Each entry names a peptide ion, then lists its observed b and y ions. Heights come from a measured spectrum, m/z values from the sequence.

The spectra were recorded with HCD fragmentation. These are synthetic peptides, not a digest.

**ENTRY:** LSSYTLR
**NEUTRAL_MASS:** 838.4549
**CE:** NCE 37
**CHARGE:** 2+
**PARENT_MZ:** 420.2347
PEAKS
175.1190|750 = y1+
201.1234|180 = b2+
288.2030|170 = y2+
389.2507|360 = y3+
552.3140|270 = y4+
639.3461|860 = y5+
726.3781|1000 = y6+
//

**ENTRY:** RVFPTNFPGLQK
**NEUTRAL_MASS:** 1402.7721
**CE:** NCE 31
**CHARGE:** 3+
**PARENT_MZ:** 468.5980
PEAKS
147.1128|60 = y1+
256.1768|80 = b2+
271.6685|200 = y5++
275.1714|90 = y2+
301.1765|20 = b5++
345.2027|20 = y6++
388.2554|50 = y3+
403.2452|680 = b3+
431.7321|40 = b7++
445.2769|220 = y4+
542.3297|1000 = y5+
601.3456|110 = b5+
689.3981|120 = y6+
715.3886|750 = b6+
803.4410|80 = y7+
862.4570|50 = b7+
//

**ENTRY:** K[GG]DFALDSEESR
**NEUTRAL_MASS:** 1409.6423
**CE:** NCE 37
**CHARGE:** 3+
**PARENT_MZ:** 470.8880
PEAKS
175.1190|800 = y1+
253.1239|40 = b3++
262.1510|780 = y2+
358.1721|390 = b2+
391.1936|760 = y3+
505.2405|440 = b3+
520.2361|470 = y4+
576.2776|690 = b4+
607.2682|1000 = y5+
689.3617|100 = b5+
722.2952|910 = y6+
804.3887|70 = b6+
835.3792|190 = y7+
//

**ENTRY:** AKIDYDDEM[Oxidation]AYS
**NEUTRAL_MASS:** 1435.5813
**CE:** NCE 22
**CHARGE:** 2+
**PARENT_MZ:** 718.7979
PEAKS
106.0499|30 = y1+
200.1394|100 = b2+
269.1132|580 = y2+
313.2234|40 = b3+
340.1503|60 = y3+
428.2504|90 = b4+
487.1857|40 = y4+
549.2264|460 = b9++
584.7450|800 = b10++
591.3137|130 = b5+
616.2283|20 = y5+
666.2767|620 = b11++
706.3406|80 = b6+
731.2552|20 = y6+
821.3676|50 = b7+
846.2822|30 = y7+
950.4102|70 = b8+
1009.3455|30 = y8+
1097.4456|190 = b9+
1124.3724|10 = y9+
1168.4827|1000 = b10+
1237.4565|30 = y10+
1331.5460|40 = b11+
//

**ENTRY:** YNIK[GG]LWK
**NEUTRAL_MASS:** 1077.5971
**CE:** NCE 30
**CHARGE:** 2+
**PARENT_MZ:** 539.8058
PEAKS
147.1128|390 = y1+
278.1135|1000 = b2+
333.1921|470 = y2+
391.1976|90 = b3+
401.2527|90 = y5++
446.2762|350 = y3+
458.2742|50 = y6++
633.3355|60 = b4+
688.4141|680 = y4+
746.4196|80 = b5+
801.4981|690 = y5+
915.5411|420 = y6+
932.4988|60 = b6+
//

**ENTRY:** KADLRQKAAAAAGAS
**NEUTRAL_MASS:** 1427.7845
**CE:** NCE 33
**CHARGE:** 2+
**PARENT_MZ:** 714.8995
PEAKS
106.0499|30 = y1+
177.0870|70 = y2+
200.1394|40 = b2+
234.1084|40 = y3+
305.1456|70 = y4+
315.1663|180 = b3+
376.1827|60 = y5+
420.7561|20 = b7++
428.2504|20 = b4+
447.2198|20 = y6+
456.2747|80 = b8++
491.7932|150 = b9++
527.3118|390 = b10++
557.8200|110 = y12++
562.8304|770 = b11++
584.3515|290 = b5+
598.3489|920 = b12++
615.3335|40 = y13++
626.8597|760 = b13++
650.8521|30 = y14++
662.3782|1000 = b14++
712.4100|60 = b6+
717.3890|10 = y9+
840.5050|100 = b7+
911.5421|110 = b8+
982.5792|120 = b9+
1001.5486|20 = y11+
1053.6163|160 = b10+
1114.6327|80 = y12+
1124.6534|150 = b11+
1195.6906|70 = b12+
1229.6597|30 = y13+
1252.7120|20 = b13+
1300.6968|20 = y14+
//

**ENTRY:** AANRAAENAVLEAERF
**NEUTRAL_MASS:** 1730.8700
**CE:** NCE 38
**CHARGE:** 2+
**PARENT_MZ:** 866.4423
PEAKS
143.0815|368 = b2+
166.0863|158 = y1+
257.1244|211 = b3+
322.1874|842 = y2+
399.6963|368 = b8++
413.2256|737 = b4+
435.2148|684 = b9++
484.2627|158 = b5+
484.7491|211 = b10++
522.2671|1000 = y4+
541.2911|53 = b11++
555.2997|158 = b6+
651.3097|263 = y5+
684.3423|526 = b7+
738.3837|105 = y13++
764.3937|474 = y6+
783.9028|316 = b15++
795.4052|105 = y14++
798.3853|421 = b8+
863.4622|263 = y7+
869.4224|947 = b9+
934.4993|316 = y8+
968.4908|947 = b10+
1048.5422|579 = y9+
1081.5748|368 = b11+
1177.5848|368 = y10+
1210.6174|631 = b12+
1248.6219|631 = y11+
1281.6545|105 = b13+
1319.6591|684 = y12+
1410.6971|211 = b14+
//

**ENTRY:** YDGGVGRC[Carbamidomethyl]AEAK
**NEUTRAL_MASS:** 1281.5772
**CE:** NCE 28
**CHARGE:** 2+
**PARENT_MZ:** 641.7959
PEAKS
147.1128|190 = y1+
218.1499|440 = y2+
279.0975|60 = b2+
347.1925|20 = y3+
393.1405|30 = b4+
474.2400|20 = y9++
502.7507|1000 = y10++
533.2245|70 = b10++
560.2642|170 = y11++
568.7431|20 = b11++
578.2603|20 = y5+
791.3829|170 = y7+
936.3992|60 = b9+
947.4727|20 = y9+
1004.4942|120 = y10+
1065.4418|460 = b10+
1119.5211|70 = y11+
1136.4789|200 = b11+
//

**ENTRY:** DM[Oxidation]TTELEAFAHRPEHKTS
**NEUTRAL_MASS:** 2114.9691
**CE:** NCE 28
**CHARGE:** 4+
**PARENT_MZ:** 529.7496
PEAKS
106.0499|280 = y1+
207.0975|100 = y2+
263.0696|430 = b2+
335.1925|70 = y3+
354.8528|70 = y9+++
364.1173|110 = b3+
403.8756|230 = y10+++
427.5547|360 = y11+++
470.5689|120 = y12+++
472.2514|40 = y4+
496.2570|470 = y8++
508.2635|170 = y13+++
531.7756|640 = y9++
551.2778|160 = y14+++
584.9603|430 = y15+++
594.2076|210 = b5+
605.3098|770 = y10++
618.6429|890 = y16+++
640.8284|1000 = y11++
698.3468|70 = y6+
705.3497|650 = y12++
707.2916|100 = b6+
761.8917|380 = y13++
826.4130|380 = y14++
836.3342|60 = b7+
876.9368|80 = y15++
//

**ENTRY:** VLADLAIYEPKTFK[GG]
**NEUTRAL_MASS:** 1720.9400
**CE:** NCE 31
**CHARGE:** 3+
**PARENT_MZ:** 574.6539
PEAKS
213.1598|620 = b2+
261.1557|210 = y1+
284.1969|60 = b3+
367.7134|90 = y5++
399.2238|90 = b4+
408.2242|90 = y2+
509.2718|90 = y3+
512.3079|60 = b5+
513.7664|30 = y7++
570.3084|30 = y8++
583.3450|140 = b6+
605.8270|50 = y9++
637.3668|50 = y4+
696.4291|60 = b7+
731.4030|10 = b13++
734.4196|1000 = y5+
755.4010|40 = y12++
859.4924|10 = b8+
863.4622|210 = y6+
1026.5255|600 = y7+
1139.6095|190 = y8+
1210.6466|80 = y9+
//